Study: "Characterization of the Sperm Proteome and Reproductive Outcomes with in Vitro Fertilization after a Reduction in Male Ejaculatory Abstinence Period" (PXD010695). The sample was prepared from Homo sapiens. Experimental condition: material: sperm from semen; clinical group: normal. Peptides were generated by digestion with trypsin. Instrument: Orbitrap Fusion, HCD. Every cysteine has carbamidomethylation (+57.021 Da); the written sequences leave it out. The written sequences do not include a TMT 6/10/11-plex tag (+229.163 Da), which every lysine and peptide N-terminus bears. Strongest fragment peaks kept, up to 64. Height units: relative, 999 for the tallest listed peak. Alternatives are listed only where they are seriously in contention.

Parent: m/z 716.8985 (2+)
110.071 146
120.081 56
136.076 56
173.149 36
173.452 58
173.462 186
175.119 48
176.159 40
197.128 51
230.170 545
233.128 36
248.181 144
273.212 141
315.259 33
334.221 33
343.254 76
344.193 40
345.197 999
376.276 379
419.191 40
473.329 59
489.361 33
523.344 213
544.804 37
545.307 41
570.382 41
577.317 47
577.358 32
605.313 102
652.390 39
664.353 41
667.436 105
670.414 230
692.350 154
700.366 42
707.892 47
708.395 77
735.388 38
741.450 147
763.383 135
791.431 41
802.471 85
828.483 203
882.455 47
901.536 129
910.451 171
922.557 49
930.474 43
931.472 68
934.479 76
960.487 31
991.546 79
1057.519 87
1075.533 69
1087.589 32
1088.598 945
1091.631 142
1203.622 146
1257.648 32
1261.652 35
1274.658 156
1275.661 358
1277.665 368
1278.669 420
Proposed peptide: DPYSAFFK (confidence 99%)
Elemental formula: C64[13C]8H103N11[15N]2O17 | Calculated mass: 1431.7804 Da | Intensity explained: 57% | Cleavages seen: 7 of 7 | Taxon: Homo sapiens
Peak assignments:
b1	345.20
y7	1088.60
cleaved tag	230.17
y1	376.28
y3	670.41
y2	523.34
y5	828.48
b6	910.45
b4	692.35
y4	741.45
b5	763.38
b3	605.31
b7	1057.52
y6	991.55
precursor-H2O++ isotope	708.40
immonium F	120.08
immonium Y	136.08
a6	882.46
a3	577.32
precursor-H2O++	707.89
a4	664.35
y7++ isotope	545.31
PYSA internal	419.19
a5	735.39
y7++	544.80